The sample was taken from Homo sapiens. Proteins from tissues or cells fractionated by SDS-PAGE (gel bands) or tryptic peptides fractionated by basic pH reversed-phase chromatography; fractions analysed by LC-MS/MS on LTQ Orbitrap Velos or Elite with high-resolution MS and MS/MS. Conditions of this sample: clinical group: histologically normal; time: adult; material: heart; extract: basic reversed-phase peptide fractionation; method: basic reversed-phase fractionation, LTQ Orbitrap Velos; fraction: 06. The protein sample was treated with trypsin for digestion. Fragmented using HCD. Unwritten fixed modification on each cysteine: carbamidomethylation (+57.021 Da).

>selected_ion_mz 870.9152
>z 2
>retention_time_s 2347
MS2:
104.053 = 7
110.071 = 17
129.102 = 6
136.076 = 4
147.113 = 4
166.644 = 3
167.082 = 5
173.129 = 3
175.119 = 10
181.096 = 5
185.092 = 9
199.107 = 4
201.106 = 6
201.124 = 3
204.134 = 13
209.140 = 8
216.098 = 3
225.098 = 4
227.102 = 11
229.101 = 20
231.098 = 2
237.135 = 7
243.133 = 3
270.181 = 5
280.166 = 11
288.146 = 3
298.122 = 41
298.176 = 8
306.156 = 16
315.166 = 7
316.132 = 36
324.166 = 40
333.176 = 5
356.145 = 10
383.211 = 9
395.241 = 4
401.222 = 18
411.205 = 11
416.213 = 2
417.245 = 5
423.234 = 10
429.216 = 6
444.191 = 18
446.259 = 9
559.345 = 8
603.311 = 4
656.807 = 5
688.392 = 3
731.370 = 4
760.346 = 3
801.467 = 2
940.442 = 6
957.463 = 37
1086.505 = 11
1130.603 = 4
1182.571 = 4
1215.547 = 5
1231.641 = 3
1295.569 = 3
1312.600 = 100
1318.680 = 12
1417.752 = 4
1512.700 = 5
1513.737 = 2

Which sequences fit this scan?
MPSIPEEPEQGELER (99%)

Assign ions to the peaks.
1312.60 (y11), 298.12 (b3-H2O), 957.46 (y8), 316.13 (b3), 229.10 (b2), 401.22 (a4), 227.10 (int(PE)), 1086.51 (y9), 280.17 (int(PSI-H2O)), 411.21 (b4-H2O), 356.15 (int(PEE)), 175.12 (y1), 185.09 (int(PS)), 298.18 (int(PSI)), 104.05 (immonium M), 429.22 (b4), 940.44 (y8-NH3), 201.11 (a2), 656.81 (y11(2+)), 1215.55 (y10), 167.08 (int(PS-H2O)), 417.25 (y3), 731.37 (y6), 199.11 (int(PE-CO)), 603.31 (y5), 173.13 (int(SI-CO)), 201.12 (int(SI)), 1295.57 (y11-NH3), 243.13 (int(EL))

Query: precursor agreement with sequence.
The deviation from the calculated m/z of 870.9091 is +7.0 ppm.

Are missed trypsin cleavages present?
There are none.

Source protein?
Striated muscle preferentially expressed protein kinase (SPEG, Q15772), residues 1170 to 1184.

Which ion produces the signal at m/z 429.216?
Identity of m/z 429.216: b4 - the first 4 residues (MPSI), charge 1+.